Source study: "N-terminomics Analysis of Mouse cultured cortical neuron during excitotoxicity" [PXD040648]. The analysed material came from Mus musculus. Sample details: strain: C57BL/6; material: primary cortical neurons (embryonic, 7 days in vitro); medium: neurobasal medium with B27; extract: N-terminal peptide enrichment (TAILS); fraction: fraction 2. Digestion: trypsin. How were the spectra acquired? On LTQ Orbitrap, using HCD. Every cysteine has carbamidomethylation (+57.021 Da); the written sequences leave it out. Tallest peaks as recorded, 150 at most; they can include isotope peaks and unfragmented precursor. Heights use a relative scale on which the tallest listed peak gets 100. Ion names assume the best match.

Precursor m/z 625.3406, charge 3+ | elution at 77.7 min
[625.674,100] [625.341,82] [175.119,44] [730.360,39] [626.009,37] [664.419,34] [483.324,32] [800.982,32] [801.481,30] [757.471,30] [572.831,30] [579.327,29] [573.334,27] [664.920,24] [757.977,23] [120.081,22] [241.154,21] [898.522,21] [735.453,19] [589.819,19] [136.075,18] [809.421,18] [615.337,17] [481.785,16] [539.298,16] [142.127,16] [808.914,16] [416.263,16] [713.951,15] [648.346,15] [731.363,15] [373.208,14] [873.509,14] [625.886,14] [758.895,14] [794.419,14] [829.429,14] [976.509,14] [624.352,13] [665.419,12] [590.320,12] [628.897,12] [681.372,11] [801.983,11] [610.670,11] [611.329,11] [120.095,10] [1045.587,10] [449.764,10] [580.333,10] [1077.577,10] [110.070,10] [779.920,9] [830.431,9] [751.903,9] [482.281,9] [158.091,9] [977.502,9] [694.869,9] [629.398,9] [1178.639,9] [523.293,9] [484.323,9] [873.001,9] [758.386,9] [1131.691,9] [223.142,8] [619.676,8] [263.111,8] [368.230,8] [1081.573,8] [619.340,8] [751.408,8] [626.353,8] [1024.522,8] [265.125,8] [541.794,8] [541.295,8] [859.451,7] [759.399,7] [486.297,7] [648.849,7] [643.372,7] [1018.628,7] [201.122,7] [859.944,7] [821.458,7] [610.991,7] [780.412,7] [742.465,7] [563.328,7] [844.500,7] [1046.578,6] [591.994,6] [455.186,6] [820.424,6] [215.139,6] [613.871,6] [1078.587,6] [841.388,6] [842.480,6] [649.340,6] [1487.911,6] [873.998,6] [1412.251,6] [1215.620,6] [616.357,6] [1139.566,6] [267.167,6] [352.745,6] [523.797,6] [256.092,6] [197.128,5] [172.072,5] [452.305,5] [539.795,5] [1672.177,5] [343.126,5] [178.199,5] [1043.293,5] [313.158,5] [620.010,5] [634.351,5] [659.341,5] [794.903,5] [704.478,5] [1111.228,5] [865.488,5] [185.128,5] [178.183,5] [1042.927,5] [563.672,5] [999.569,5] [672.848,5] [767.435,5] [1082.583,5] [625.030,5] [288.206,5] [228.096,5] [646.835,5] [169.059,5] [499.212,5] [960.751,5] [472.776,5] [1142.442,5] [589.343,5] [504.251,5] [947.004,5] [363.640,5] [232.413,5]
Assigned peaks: 625.674 -> precursor+++ isotope; 625.341 -> precursor+++; 175.119 -> y1; 730.360 -> b6; 626.009 -> precursor+++ 2nd isotope; 572.831 -> y9++; 579.327 -> y5; 573.334 -> y9++ isotope; 120.081 -> immonium F; 241.154 -> b2-NH3; 898.522 -> y7; 735.453 -> y6; 136.075 -> immonium Y; 809.421 -> y13++ isotope; 615.337 -> b5; 808.914 -> y13++; 416.263 -> y4; 648.346 -> b10++; 731.363 -> b6 isotope; 373.208 -> b3; 758.895 -> b12++ isotope; 829.429 -> b7; 976.509 -> b8; 1045.587 -> y8; 449.764 -> y7++; 580.333 -> y5 isotope; 830.431 -> b7 isotope; 751.903 -> y12++ isotope; 158.091 -> y1-NH3; 694.869 -> y11++; 523.293 -> y8++; 758.386 -> b12++; 619.676 -> precursor-H2O+++ isotope; 368.230 -> y6++; 619.340 -> precursor-H2O+++; 751.408 -> y12++; 759.399 -> b12++ 2nd isotope; 486.297 -> b4; 648.849 -> b10++ isotope; 1139.566 -> b9; 523.797 -> y8++ isotope; 620.010 -> precursor-H2O+++ 2nd isotope; 288.206 -> y2
Proposed sequence: TK[+28.0313]DIEDVFYK[+28.0313]YGAIR (prob. 0.90)
Elemental formula: C88H136N20O25 | Calculated monoisotopic mass: 1872.9985 Da | Precursor error: +0.8 ppm | Protein: Serine/arginine-rich splicing factor 1 (Srsf1, Q6PDM2) | Taxon: Mus musculus | Neutral mass: 1873.000 Da | Residues the ladder does not order: T1-K2